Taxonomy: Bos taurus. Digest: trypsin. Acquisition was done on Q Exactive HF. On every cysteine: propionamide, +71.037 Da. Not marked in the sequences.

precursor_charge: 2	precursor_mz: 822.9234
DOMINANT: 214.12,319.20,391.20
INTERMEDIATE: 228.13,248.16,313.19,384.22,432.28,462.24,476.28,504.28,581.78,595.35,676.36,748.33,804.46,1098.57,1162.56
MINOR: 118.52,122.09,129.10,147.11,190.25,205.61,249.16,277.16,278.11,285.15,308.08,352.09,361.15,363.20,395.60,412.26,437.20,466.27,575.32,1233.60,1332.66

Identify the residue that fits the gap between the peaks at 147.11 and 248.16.
They sit 101.05 apart, and that matches threonine (T) (residue mass 101.05).

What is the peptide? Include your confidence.
VNVVAPGFIHTDM(+15.99)TK (confidence 99%)

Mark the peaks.
129.10 (y1-H2O) | 147.11 (y1) | 214.12 (b2) | 248.16 (y2) | 313.19 (b3) | 384.22 (internal NVVA) | 412.26 (b4) | 466.27 (b5-NH3) | 581.78 (y10²⁺) | 748.33 (y6) | 1162.56 (y10) | 1233.60 (y11) | 1332.66 (y12)

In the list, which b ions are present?
b2, b3 and b4.